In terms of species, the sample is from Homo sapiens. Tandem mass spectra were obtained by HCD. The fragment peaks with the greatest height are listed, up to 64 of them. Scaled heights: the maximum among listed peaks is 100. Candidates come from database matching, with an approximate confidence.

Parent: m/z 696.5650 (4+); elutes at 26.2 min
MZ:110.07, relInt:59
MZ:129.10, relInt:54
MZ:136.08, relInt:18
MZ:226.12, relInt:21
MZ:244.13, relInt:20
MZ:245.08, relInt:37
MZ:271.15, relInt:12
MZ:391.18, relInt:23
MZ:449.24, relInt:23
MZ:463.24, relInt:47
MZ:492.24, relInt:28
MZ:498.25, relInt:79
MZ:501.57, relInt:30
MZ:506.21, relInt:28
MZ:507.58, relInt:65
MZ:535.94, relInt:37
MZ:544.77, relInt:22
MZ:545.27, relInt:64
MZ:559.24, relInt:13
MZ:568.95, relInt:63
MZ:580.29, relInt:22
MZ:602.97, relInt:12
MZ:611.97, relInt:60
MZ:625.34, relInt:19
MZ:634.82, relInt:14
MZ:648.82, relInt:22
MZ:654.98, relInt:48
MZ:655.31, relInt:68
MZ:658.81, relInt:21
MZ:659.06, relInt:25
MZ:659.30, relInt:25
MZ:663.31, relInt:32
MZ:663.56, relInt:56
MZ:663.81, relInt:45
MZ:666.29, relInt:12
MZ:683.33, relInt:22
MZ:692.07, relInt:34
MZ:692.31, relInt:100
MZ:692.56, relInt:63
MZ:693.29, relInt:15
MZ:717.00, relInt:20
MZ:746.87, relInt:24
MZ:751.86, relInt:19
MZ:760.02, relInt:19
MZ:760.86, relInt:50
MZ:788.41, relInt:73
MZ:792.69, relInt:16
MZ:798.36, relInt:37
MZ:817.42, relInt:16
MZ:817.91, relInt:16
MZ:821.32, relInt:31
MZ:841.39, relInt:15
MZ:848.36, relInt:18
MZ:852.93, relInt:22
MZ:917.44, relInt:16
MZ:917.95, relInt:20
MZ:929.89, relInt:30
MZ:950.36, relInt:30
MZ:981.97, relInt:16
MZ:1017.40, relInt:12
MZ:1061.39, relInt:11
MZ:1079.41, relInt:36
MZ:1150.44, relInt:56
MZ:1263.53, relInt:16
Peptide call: NRPGLSYHYAHSHLAEEEGEDKED (99%)
PTMs: none; Precursor mass error: +3.2 ppm; From protein: Zinc finger protein ubi-d4 (DPF2, Q92785); Position in protein: 220-243; Measured neutral mass: 2782.231 Da; Order not shown by the fragments: N1-R2, P3-S6, S12-H13, E18-G19, K22-D24
Explained peaks: Imm-H 110.07 | Imm-Y 136.08 | DK internal 244.13 | y2-H2O 245.08 | b2 271.15 | y3 391.18 | b8^2 463.24 | y4 506.21 | b13^3 507.58 | b9^2 544.77 | b14^3 545.27 | b15^3 568.95 | b10^2 580.29 | b16^3 611.97 | b6 625.34 | b11^2 648.82 | b17^3 654.98 | b17^3+i 655.31 | b12-H2O^2 683.33 | p-NH3^4 692.31 | p-NH3^4+i 692.56 | b19^3 717.00 | b13-H2O^2 751.86 | b20^3 760.02 | b13^2 760.86 | b7 788.41 | b21^3 798.36 | y7 821.32 | y15^2 848.36 | b15^2 852.93 | b16^2 917.44 | b16^2+i 917.95 | y16^2 929.89 | y8 950.36 | b17^2 981.97 | y9-H2O 1061.39 | y9 1079.41 | y10 1150.44 | y11 1263.53